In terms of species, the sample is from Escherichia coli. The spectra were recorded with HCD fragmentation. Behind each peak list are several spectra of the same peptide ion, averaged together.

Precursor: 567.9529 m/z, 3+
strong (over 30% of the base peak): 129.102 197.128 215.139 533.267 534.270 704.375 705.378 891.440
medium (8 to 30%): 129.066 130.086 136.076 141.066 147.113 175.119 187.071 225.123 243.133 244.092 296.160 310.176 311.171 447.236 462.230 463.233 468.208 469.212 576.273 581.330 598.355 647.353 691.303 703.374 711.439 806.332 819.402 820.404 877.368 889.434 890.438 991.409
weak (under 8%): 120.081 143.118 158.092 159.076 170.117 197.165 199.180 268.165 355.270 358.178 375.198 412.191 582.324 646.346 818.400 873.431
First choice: KLLENLNADDEHYK
Match confidence: almost certain
Runners-up: none in contention
PTMs: none; Elemental formula: C74H116N20O26; Monoisotopic mass: 1700.8370 Da; Source protein: Rhamnosyltransferase WbbL (wbbL, P36667); Stretches of unproven order: K1-L3, E4-N5
Interpreted peaks:
129.102: y1-H2O
130.086: y1-NH3
136.076: Imm-Y
147.113: y1
310.176: y2
355.270: b3
447.236: y3
576.273: y4
581.330: b5-NH3
582.324: b5-NH3 M+1
598.355: b5
691.303: y5
711.439: b6
806.332: y6
877.368: y7
991.409: y8